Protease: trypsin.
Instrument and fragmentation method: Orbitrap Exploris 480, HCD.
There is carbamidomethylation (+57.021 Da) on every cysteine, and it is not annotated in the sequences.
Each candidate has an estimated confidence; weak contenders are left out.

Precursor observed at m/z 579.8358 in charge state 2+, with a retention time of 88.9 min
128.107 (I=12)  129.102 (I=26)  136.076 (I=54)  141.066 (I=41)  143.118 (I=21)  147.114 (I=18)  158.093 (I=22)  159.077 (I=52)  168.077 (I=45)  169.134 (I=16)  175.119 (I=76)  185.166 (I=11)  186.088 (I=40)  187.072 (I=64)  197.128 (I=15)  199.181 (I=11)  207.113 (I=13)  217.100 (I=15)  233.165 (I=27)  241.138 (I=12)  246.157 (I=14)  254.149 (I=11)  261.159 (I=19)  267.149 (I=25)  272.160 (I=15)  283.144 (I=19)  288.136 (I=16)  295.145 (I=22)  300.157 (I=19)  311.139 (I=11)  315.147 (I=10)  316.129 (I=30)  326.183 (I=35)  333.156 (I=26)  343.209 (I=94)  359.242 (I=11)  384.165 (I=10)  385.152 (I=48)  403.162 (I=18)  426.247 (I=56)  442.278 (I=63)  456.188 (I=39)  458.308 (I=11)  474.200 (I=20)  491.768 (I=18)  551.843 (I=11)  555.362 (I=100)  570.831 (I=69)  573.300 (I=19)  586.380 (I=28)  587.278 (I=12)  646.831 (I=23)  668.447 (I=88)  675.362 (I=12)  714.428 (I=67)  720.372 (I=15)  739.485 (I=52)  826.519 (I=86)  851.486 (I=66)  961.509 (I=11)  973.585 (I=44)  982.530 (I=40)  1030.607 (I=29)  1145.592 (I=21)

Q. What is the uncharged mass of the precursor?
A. Result 1157.657 Da; calc: (m/z − 1.00728) × 2.

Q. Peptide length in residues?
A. 11 residues in total.

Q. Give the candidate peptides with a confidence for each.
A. QGFSALLVPAR (prob. 99%)

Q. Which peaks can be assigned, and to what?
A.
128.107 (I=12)[?]  129.102 (I=26)[?]  136.076 (I=54)[?]  141.066 (I=41)[int. SA-H2O]  143.118 (I=21)[?]  147.114 (I=18)[?]  158.093 (I=22)[a2]  159.077 (I=52)[int. SA]  168.077 (I=45)[b2-H2O]  169.134 (I=16)[int. VP-CO]  175.119 (I=76)[y1]  185.166 (I=11)[?]  186.088 (I=40)[b2]  187.072 (I=64)[?]  197.128 (I=15)[int. VP]  199.181 (I=11)[?]  207.113 (I=13)[?]  217.100 (I=15)[?]  233.165 (I=27)[?]  241.138 (I=12)[?]  246.157 (I=14)[y2]  254.149 (I=11)[int. SAL-H2O]  261.159 (I=19)[?]  267.149 (I=25)[?]  272.160 (I=15)[int. SAL]  283.144 (I=19)[?]  288.136 (I=16)[?]  295.145 (I=22)[?]  300.157 (I=19)[?]  311.139 (I=11)[?]  315.147 (I=10)[b3-H2O]  316.129 (I=30)[b3-NH3]  326.183 (I=35)[y3-NH3]  333.156 (I=26)[b3]  343.209 (I=94)[y3]  359.242 (I=11)[?]  384.165 (I=10)[?]  385.152 (I=48)[?]  403.162 (I=18)[b4-NH3]  426.247 (I=56)[?]  442.278 (I=63)[y4]  456.188 (I=39)[?]  458.308 (I=11)[?]  474.200 (I=20)[b5-NH3]  491.768 (I=18)[?]  551.843 (I=11)[?]  555.362 (I=100)[y5]  570.831 (I=69)[precursor-H2O++]  573.300 (I=19)[?]  586.380 (I=28)[?]  587.278 (I=12)[b6-NH3]  646.831 (I=23)[?]  668.447 (I=88)[y6]  675.362 (I=12)[?]  714.428 (I=67)[?]  720.372 (I=15)[?]  739.485 (I=52)[y7]  826.519 (I=86)[y8]  851.486 (I=66)[?]  961.509 (I=11)[?]  973.585 (I=44)[y9]  982.530 (I=40)[?]  1030.607 (I=29)[y10]  1145.592 (I=21)[?]
Looks chimeric with: GELFFYMHQQVIAR [z=3] - b2 187.072, b3 300.157, y3 359.242, y4 458.308, y6 714.428, y7 851.486, y8 982.530, y9 1145.592